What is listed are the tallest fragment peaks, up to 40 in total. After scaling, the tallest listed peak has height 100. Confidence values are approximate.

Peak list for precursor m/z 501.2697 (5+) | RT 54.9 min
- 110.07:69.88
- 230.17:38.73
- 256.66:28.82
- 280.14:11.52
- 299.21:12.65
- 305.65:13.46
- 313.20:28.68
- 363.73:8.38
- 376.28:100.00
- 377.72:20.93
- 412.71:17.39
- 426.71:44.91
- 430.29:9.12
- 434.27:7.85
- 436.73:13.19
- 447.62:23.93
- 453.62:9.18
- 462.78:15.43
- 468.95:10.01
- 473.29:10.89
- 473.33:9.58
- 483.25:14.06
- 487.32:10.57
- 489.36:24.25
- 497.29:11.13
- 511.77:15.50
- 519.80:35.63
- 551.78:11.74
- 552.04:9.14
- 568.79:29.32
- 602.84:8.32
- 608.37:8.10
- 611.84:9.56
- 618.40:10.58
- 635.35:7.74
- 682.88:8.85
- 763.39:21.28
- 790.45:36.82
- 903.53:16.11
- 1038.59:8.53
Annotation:
- 376.28: y_1
- 489.36: y_2
- 618.40: y_3
- 790.45: y_5
- 903.53: y_6
- 635.35: y_10++
- 305.65: b_3++
- 426.71: b_5++
- 483.25: b_6++
- 511.77: b_7++
- 568.79: b_8++
- 256.66: b_3-H3PO4++
- 313.20: b_4-H3PO4++
- 377.72: b_5-H3PO4++
- 434.27: b_6-H3PO4++
- 462.78: b_7-H3PO4++
- 1038.59: b_8-H3PO4
- 519.80: b_8-H3PO4++
- 611.84: b_10-H3PO4++
- 682.88: b_12-H3PO4++
- 280.14: int(AAH)
- 110.07: immonium H
- 230.17: whole tag
Proposed sequence: (+229.16)-RGS(+79.97)LELGNPSAAHLGDELK(+229.16) (prob. 99%)
Modifications: a TMT 6/10/11-plex tag on the N-terminus, phosphorylation on S3 and a TMT 6/10/11-plex tag on K19
Chemical formula: C99[13C]8H179N28[15N]2O36P
Calculated mass: 2501.3045 Da
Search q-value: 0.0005
Protein: Supervillin (Svil, Q8K4L3)
Residues: 958-976
Protein's organism: Mus musculus

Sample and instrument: This sample is of Mus musculus origin. Experimental condition: strain: C57BL/6J; material: quadriceps muscle; extract: TiO2 phosphopeptide enrichment (acetyl-lysine flow-through); sex: male; mixed groups: young, aged, aged + Corylin, pooled reference. Proteolysis: trypsin. Note that the instrument was Orbitrap Fusion Lumos.